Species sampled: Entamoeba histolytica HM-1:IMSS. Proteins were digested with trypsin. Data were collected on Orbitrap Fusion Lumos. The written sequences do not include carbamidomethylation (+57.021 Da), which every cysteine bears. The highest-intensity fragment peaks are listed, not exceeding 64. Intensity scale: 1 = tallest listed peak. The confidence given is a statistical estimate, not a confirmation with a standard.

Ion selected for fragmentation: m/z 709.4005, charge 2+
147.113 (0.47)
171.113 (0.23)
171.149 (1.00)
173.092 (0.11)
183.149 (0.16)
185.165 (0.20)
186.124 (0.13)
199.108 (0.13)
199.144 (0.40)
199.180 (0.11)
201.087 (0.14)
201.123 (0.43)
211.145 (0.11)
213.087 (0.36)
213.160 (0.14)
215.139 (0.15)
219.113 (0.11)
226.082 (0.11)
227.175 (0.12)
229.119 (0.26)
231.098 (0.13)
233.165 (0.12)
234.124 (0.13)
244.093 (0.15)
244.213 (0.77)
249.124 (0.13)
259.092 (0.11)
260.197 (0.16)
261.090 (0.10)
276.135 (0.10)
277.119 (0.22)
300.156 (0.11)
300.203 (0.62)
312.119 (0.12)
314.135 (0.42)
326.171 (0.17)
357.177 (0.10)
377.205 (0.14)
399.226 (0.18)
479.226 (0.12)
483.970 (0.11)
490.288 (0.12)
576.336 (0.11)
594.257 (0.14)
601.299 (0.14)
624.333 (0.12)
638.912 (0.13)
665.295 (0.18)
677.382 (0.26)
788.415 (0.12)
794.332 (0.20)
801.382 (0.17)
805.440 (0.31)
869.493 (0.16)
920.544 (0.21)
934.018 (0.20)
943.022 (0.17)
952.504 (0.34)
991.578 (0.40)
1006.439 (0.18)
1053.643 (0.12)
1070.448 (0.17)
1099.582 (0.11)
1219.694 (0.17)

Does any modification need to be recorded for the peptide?
The answer is no.

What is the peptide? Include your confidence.
TPDIASIFVDVIK
Estimated probability: 0.99

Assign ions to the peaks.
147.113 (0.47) [y1]
171.113 (0.23) [a2]
171.149 (1.00) [?]
173.092 (0.11) [?]
183.149 (0.16) [?]
185.165 (0.20) [?]
186.124 (0.13) [?]
199.108 (0.13) [b2]
199.144 (0.40) [?]
199.180 (0.11) [?]
201.087 (0.14) [?]
201.123 (0.43) [?]
211.145 (0.11) [?]
213.087 (0.36) [?]
213.160 (0.14) [?]
215.139 (0.15) [?]
219.113 (0.11) [?]
226.082 (0.11) [?]
227.175 (0.12) [?]
229.119 (0.26) [?]
231.098 (0.13) [?]
233.165 (0.12) [?]
234.124 (0.13) [?]
244.093 (0.15) [?]
244.213 (0.77) [?]
249.124 (0.13) [?]
259.092 (0.11) [?]
260.197 (0.16) [y2]
261.090 (0.10) [?]
276.135 (0.10) [?]
277.119 (0.22) [?]
300.156 (0.11) [?]
300.203 (0.62) [?]
312.119 (0.12) [?]
314.135 (0.42) [b3]
326.171 (0.17) [?]
357.177 (0.10) [?]
377.205 (0.14) [?]
399.226 (0.18) [?]
479.226 (0.12) [?]
483.970 (0.11) [?]
490.288 (0.12) [?]
576.336 (0.11) [?]
594.257 (0.14) [?]
601.299 (0.14) [?]
624.333 (0.12) [?]
638.912 (0.13) [?]
665.295 (0.18) [?]
677.382 (0.26) [?]
788.415 (0.12) [?]
794.332 (0.20) [?]
801.382 (0.17) [?]
805.440 (0.31) [?]
869.493 (0.16) [?]
920.544 (0.21) [y8]
934.018 (0.20) [?]
943.022 (0.17) [?]
952.504 (0.34) [?]
991.578 (0.40) [y9]
1006.439 (0.18) [?]
1053.643 (0.12) [?]
1070.448 (0.17) [?]
1099.582 (0.11) [?]
1219.694 (0.17) [y11]

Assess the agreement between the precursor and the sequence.
Calculated m/z 709.4005 implies an error of 0.0 ppm.

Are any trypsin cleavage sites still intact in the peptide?
No, none.

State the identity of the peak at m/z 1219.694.
The ion observed at m/z 1219.694 is y11. It represents the last 11 residues (DIASIFVDVIK), charge 1+.

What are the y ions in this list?
y1, y2, y8, y9 and y11.